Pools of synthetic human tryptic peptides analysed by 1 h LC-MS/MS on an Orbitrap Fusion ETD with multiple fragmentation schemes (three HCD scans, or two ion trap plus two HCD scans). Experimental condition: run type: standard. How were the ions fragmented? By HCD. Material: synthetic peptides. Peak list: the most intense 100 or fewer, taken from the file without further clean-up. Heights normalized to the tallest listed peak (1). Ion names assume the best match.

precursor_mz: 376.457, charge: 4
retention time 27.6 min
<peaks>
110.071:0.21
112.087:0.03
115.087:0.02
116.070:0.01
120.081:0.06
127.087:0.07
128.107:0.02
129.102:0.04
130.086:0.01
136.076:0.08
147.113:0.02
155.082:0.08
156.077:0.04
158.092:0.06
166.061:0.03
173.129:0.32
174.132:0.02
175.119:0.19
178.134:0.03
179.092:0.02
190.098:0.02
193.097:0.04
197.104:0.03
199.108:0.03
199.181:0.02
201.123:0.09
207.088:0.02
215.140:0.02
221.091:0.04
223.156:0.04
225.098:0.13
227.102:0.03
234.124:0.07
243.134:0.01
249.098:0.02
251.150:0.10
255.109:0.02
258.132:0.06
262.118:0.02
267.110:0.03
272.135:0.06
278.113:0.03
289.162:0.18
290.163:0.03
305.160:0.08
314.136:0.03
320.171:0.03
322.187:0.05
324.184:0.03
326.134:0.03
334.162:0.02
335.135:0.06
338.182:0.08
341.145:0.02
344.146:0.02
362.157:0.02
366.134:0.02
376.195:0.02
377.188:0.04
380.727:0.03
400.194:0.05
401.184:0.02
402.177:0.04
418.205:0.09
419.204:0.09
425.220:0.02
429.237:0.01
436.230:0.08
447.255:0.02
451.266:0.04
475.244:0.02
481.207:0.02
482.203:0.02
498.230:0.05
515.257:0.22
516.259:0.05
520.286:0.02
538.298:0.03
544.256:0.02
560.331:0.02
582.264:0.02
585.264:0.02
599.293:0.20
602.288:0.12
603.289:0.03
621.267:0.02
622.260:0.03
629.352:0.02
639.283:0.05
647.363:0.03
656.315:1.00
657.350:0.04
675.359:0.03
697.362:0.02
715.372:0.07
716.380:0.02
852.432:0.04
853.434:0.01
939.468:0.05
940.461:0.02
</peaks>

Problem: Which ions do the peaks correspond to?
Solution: 175.119 is y1; 289.162 is y2; 418.205 is y3; 515.257 is y4; 258.132 is y4^2+; 602.288 is y5; 715.372 is y6; 852.432 is y7; 939.468 is y8; 201.123 is b2; 451.266 is b8^2+; 158.092 is y1-NH3; 272.135 is y2-NH3; 400.194 is y3-H2O; 498.230 is y4-NH3; 585.264 is y5-NH3; 697.362 is y6-H2O; 173.129 is a2; 314.136 is internal SPE; 320.171 is internal LHS-H2O; 338.182 is internal LHS; 341.145 is internal PEN; 344.146 is internal HSH-H2O; 362.157 is internal HSH; 475.244 is internal LHSH; 110.071 is immonium H; 112.087 is immonium R-NH3; 174.132 is a2 M+1; 290.163 is y2 M+1; 516.259 is y4 M+1; 603.289 is y5 M+1; 716.380 is y6 M+1; 853.434 is y7 M+1

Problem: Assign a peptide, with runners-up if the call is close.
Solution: LSLLHSHLSPENR 99%